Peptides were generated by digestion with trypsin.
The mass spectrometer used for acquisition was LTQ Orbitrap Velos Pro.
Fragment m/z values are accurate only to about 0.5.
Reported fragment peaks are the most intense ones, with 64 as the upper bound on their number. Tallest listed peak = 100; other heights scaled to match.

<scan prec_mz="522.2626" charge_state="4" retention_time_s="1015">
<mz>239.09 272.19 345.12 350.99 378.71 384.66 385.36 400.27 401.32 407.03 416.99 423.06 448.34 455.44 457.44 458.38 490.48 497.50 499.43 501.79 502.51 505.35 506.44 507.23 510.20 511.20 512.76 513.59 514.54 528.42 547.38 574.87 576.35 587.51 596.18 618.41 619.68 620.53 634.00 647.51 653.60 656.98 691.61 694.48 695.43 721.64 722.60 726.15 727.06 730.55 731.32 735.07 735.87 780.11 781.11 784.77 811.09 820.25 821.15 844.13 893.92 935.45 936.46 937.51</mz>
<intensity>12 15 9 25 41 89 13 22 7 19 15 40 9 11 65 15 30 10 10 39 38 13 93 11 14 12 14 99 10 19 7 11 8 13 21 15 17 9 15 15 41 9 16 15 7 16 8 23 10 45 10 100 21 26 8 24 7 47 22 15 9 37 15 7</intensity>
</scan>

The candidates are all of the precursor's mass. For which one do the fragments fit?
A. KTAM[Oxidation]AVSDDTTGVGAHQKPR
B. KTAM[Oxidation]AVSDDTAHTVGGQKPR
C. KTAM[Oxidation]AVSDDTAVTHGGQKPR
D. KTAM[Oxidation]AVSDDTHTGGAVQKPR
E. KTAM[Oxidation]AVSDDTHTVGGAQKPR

D, which is KTAM[Oxidation]AVSDDTHTGGAVQKPR. Compare the matched b and y ions: 24 for A, 24 for B, 24 for C, 29 for D and 27 for E.

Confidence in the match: near certain, 99%
Fragment ions: 272.19 (y2); 400.27 (y3); 528.42 (y4); 457.44 (y9^2+); 576.35 (y11^2+); 384.66 (y11^3+); 634.00 (y12^2+); 423.06 (y12^3+); 691.61 (y13^2+); 735.07 (y14^2+); 490.48 (y14^3+); 784.77 (y15^2+); 547.38 (y16^3+); 596.18 (y17^3+); 653.60 (y19^3+); 448.34 (b4); 618.41 (b6); 935.45 (b9); 587.51 (b11^2+); 730.55 (b15^2+); 780.11 (b16^2+); 844.13 (b17^2+); 811.09 (y16-H2O^2+); 820.25 (y16^2+ or b8); 401.32 (y3 iso1); 936.46 (b9 iso1)